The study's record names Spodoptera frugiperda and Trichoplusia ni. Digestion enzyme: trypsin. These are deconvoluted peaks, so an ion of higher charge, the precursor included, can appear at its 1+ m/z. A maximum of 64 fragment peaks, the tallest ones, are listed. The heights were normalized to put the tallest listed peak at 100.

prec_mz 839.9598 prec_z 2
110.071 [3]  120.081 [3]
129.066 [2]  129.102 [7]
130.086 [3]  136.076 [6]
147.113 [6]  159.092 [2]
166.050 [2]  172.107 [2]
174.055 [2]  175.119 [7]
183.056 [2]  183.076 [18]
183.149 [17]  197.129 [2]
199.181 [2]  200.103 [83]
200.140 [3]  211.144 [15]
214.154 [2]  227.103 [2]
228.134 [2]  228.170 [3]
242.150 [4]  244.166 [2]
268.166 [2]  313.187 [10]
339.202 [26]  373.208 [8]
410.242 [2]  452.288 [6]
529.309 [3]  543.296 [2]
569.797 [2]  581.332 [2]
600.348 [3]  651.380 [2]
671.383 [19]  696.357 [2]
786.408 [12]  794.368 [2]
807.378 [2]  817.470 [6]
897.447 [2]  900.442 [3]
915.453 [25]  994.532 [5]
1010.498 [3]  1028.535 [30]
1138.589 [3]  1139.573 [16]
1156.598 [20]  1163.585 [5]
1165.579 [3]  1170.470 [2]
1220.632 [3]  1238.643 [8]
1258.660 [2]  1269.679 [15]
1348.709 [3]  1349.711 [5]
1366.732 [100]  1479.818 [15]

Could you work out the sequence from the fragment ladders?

Precursor m/z = 839.9598, charge = 2+, neutral mass = 1677.905 Da.

The y ions, taken from the C-terminus, build up from water plus a proton (19.018):
y1 147.113: +128.095 = K
y3 373.208: +226.095 = a gap that may be E + P (this step gives no order)
y4 529.309: +156.101 = R
y5 600.348: +71.039 = A
y6 671.383: +71.035 = A
y7 786.408: +115.025 = D
y8 915.453: +129.045 = E
y9 1028.535: +113.082 = L/I
y10 1156.598: +128.063 = Q
y11 1269.679: +113.081 = L/I
y12 1366.732: +97.053 = P
y13 1479.818: +113.086 = L/I
Step from the last y ion to MH+: 199.09 = a gap that may be A + Q (this step gives no order)

Reading from the N-terminal end, the b series starts at a proton (1.007):
b2 200.103: +199.096 = a gap that may be A + Q (this step gives no order)
b3 313.187: +113.084 = L/I
b4 410.242: +97.055 = P
b6 651.380: +241.138 = a gap that may be L/I + Q (this step gives no order)

That gives [gap 199.096]LPLQLEDAAR[gap 226.095]K; these steps do not settle the rest. L is written for L/I.

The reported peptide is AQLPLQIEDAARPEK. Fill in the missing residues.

199.096 Da is AQ, whose residues add up to 199.096.
226.095 Da is PE, whose residues add up to 226.095.
Whole peptide: calculated 1677.905 Da, measured 1677.905.

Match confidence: very high, 99%
Identified fragments: y1-H2O+ = 129.102, y1-NH3+ = 130.086, y1+ = 147.113, a2+ = 172.107, b2-NH3+ = 183.076, LP-CO internal = 183.149, b2+ = 200.103, LP internal = 211.144, QL-CO internal = 214.154, PE internal = 227.103, QL internal = 242.150, b3+ = 313.187, QLP internal = 339.202, y3+ = 373.208, b4+ = 410.242, QLPL internal = 452.288, y4+ = 529.309, y10-H2O++ = 569.797, PLQIE internal = 581.332, y5+ = 600.348, b6+ = 651.380, y6+ = 671.383, PLQIED internal = 696.357, y7+ = 786.408, y8-H2O+ = 897.447, y8+ = 915.453, y9+ = 1028.535, y10-H2O+ = 1138.589, y10-NH3+ = 1139.573, y10+ = 1156.598, y11+ = 1269.679, y12-NH3+ = 1349.711, y12+ = 1366.732, y13+ = 1479.818